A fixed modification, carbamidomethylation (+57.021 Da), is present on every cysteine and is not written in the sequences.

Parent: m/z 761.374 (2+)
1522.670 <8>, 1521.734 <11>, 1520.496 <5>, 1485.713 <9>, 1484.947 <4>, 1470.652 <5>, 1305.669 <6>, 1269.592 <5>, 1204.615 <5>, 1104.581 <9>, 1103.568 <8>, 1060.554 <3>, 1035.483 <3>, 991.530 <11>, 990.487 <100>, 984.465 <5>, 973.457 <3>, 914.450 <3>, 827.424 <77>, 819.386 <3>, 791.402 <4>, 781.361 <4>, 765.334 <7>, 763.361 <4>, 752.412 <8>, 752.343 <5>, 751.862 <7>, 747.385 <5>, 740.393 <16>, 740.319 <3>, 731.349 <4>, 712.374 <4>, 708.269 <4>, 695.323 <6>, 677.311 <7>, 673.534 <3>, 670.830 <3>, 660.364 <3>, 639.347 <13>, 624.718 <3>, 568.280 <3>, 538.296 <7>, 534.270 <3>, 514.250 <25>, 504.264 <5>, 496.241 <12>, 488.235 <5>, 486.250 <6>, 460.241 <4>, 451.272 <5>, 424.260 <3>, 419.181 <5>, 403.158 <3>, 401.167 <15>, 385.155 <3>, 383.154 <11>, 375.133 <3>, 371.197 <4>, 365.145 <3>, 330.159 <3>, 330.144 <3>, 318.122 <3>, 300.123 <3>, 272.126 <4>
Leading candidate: SETTLYSTTSYLR
Confidence in the match: near certain, 99%
Modified residues: none
Molecular formula: C66H104N16O25
Intensity explained: 61%
Measured neutral mass: 1520.733 Da
Stretches of unproven order: S1-E2, Y11-R13
Fragment matches: 300.123 is b3-H2O, 401.167 is b4-H2O, 419.181 is b4, 451.272 is y3, 514.250 is b5-H2O, 538.296 is y4, 639.347 is y5, 677.311 is b6-H2O, 695.323 is b6, 740.393 is y6, 827.424 is y7, 973.457 is y8-NH3, 984.465 is b9, 990.487 is y8, 1103.568 is y9, 1104.581 is y9 iso1, 1204.615 is y10, 1305.669 is y11, 1521.734 is prec

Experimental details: The digest was prepared with trypsin. The measurements were made on timsTOF Pro.